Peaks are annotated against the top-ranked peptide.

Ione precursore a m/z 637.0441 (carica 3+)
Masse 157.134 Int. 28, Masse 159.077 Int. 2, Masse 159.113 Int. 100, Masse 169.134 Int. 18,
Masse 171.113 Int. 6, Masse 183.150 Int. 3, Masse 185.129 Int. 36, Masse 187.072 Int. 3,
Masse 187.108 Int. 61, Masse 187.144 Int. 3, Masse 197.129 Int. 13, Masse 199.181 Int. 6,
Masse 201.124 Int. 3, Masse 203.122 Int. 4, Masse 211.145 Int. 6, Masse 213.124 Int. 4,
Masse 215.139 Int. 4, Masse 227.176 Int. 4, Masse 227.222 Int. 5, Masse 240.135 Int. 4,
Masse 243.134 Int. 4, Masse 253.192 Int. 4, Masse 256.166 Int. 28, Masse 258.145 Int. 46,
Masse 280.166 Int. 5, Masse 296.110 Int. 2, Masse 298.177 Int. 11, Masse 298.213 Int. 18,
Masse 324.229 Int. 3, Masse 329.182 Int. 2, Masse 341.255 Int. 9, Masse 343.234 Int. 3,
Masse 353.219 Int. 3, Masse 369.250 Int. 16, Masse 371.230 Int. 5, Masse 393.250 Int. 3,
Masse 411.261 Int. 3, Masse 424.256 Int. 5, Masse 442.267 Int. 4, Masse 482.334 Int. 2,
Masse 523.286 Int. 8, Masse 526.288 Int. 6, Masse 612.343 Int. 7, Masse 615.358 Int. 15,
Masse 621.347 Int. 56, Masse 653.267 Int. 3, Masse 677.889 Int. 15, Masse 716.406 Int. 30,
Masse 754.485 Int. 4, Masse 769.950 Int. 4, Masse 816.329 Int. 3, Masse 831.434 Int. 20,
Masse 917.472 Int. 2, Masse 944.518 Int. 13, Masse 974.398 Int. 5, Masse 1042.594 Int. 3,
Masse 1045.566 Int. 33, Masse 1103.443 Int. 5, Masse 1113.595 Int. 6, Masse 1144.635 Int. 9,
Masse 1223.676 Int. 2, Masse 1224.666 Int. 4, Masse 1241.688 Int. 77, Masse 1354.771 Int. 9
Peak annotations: 615.358 is y5, 716.406 is y6, 831.434 is y7, 944.518 is y8, 1045.566 is y9, 523.286 is y9²⁺, 1144.635 is y10, 1241.688 is y11, 621.347 is y11²⁺, 1354.771 is y12, 677.889 is y12²⁺, 769.950 is y14²⁺, 187.108 is b2, 258.145 is b3, 371.230 is b4, 442.267 is b5, 1223.676 is y11-H2O, 1224.666 is y11-NH3, 612.343 is y11-H2O²⁺, 240.135 is b3-H2O, 353.219 is b4-H2O, 424.256 is b5-H2O, 159.113 is a2, 343.234 is a4, 157.134 is internal AL-CO, 169.134 is internal PV-CO, 171.113 is internal VA, 183.150 is internal LP-CO, 185.129 is internal AL, 187.144 is internal TL-CO, 197.129 is internal PV, 199.181 is internal IL-CO, 201.124 is internal VT, 211.145 is internal LP, 215.139 is internal TL, 227.176 is internal IL, 256.166 is internal ALA, 280.166 is internal PVT-H2O, 298.177 is internal PVT, 298.213 is internal LAI, 324.229 is internal ILP, 369.250 is internal ALAI, 411.261 is internal LPVT, 526.288 is internal PVTLD
Peptide matches:
1. SVALAILPVTLDTPTNRK (confidence 0.99)
Formula: C85H149N23O26; Explained intensity: 91%; Species: Danio rerio; Precursor neutral mass: 1908.110 Da

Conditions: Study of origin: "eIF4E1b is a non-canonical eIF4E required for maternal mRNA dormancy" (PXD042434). Sampled organism(s): Danio rerio. Anti-GFP agarose immunoprecipitation from oocyte or embryo lysates, on-bead tryptic digestion; nanoLC (PepMap C18, 120 min gradient) on Orbitrap Exploris 480 or Orbitrap Eclipse with FAIMS, data-dependent acquisition. Proteolysis: trypsin. Method used for fragmentation: HCD.